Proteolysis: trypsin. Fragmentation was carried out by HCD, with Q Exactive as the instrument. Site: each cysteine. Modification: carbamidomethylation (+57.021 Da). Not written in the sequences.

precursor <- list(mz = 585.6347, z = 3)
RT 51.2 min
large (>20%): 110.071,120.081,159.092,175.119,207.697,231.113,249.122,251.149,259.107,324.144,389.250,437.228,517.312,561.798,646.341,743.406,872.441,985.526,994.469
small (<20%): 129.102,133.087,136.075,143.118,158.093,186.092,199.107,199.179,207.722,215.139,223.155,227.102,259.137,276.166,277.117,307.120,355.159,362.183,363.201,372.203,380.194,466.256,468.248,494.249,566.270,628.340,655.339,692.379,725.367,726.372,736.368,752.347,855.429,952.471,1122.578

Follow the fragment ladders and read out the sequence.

Precursor m/z 585.6347, charge 3+, neutral mass 1753.882 Da.

y ladder from the C-terminus, baseline water + proton = 19.018:
y1 175.119: +156.101 = R
y2 276.166: +101.047 = T
y3 389.250: +113.084 = L/I
y4 517.312: +128.062 = Q
y5 646.341: +129.029 = E
y6 743.406: +97.065 = P
y7 872.441: +129.035 = E
y8 985.526: +113.085 = L/I
y9 1122.578: +137.052 = H
Difference between MH+ and the last y ion: 632.31 = a gap, left open

The steps fix <gap 632.31>HLEPEQLTR, where a mass stands for residues that they leave open. L is written for L/I.

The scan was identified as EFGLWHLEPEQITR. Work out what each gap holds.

632.31 Da is EFGLW, whose residues add up to 632.296.
Its calculated mass is 1753.879 Da, and the precursor gives 1753.882.

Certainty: very strong, 99%
Matched peaks: 743.406: y6 | 120.081: imm F | 249.122: a2 | 517.312: y4 | 110.071: imm H | 324.144: int. WH | 175.119: y1 | 985.526: y8 | 159.092: imm W | 561.798: y9(2+) | 259.107: b2-H2O | 872.441: y7 | 646.341: y5 | 994.469: b8-H2O | 251.149: int. HL | 437.228: int. LWH | 389.250: y3 | 199.107: int. EP-CO | 566.270: int. WHLE | 752.347: b6-H2O | 372.203: y6(2+) | 380.194: int. HLE | 355.159: int. PEQ | 628.340: y5-H2O | 855.429: y7-NH3 | 726.372: y6-NH3 | 215.139: int. IT | 276.166: y2 | 494.249: int. GLWH | 1122.578: y9 | 227.102: int. EP | 259.137: y2-NH3 | 362.183: int. HLE-H2O | 223.155: int. HL-CO | 158.093: y1-NH3 | 277.117: b2 | 363.201: y6-H2O(2+)